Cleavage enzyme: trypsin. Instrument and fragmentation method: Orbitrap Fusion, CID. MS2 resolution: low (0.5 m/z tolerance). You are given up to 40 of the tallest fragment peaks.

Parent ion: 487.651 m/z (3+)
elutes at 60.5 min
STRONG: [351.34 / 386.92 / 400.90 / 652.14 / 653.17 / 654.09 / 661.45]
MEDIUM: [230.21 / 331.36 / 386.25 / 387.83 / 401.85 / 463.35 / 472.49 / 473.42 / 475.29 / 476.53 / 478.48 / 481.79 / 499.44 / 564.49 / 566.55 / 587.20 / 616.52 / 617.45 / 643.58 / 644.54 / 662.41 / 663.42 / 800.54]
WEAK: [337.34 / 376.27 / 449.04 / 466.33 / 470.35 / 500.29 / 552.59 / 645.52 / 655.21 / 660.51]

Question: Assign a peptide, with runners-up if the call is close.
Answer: (+229.16)-K(+229.16)NVPTSK(+229.16)
ID confidence: secure

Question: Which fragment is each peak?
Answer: 331.36: y4^2, 351.34: b2^2, 376.27: y1, 400.90: b3^2, 463.35: y2, 481.79: parent-H2O^3, 564.49: y3, 661.45: y4, 662.41: y4 M+1, 800.54: b3

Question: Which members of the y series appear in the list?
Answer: y1, y2, y3 and y4.

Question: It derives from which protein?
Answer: Small ribosomal subunit protein uS9m (MRPS9, P82933), residues 59 to 65.